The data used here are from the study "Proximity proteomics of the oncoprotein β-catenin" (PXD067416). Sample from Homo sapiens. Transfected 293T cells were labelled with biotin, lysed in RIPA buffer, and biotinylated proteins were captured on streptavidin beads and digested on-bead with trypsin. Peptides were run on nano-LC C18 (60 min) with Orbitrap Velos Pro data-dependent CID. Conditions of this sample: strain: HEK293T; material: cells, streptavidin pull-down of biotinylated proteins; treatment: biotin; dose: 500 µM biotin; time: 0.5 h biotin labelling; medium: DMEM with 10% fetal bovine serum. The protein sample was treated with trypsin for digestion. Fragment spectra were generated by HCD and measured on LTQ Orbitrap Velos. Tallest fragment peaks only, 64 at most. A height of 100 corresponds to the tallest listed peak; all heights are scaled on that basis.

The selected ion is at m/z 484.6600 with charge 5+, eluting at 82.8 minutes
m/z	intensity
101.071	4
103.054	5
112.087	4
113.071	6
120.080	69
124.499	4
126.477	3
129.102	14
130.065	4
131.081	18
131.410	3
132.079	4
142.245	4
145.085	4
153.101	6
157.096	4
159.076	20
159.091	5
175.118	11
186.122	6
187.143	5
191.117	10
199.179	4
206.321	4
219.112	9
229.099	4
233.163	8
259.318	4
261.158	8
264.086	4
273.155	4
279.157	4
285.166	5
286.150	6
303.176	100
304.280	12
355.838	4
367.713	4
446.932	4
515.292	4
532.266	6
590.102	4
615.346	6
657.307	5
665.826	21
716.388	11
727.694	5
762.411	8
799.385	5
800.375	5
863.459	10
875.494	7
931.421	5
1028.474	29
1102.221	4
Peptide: TGSGKTIAFLLPMFRHIMDQR
Confidence in the match: 0.90
Next best: none
PTMs: none | Elemental formula: C108H175N31O28S2 | Calculated mass: 2418.2664 Da | Intensity explained: 65% | Bonds covered: 8 of 20 | Observed mass: 2418.264 Da
Fragment matches:
- imm. Q, 101.07
- imm. R-NH3, 112.09
- imm. F, 120.08
- a2, 131.08
- b2, 159.08
- y1, 175.12
- int(GK), 186.12
- int(AF-CO), 191.12
- int(AF), 219.11
- int(PM), 229.10
- int(FL-CO), 233.16
- int(FL), 261.16
- int(SGK), 273.16
- y2-H2O, 285.17
- y2-NH3, 286.15
- y2, 303.18
- b6, 532.27
- y10-NH3^2, 657.31
- y10^2, 665.83
- b8, 716.39
- y6, 799.39
- y6 isotope, 800.38
- b9, 863.46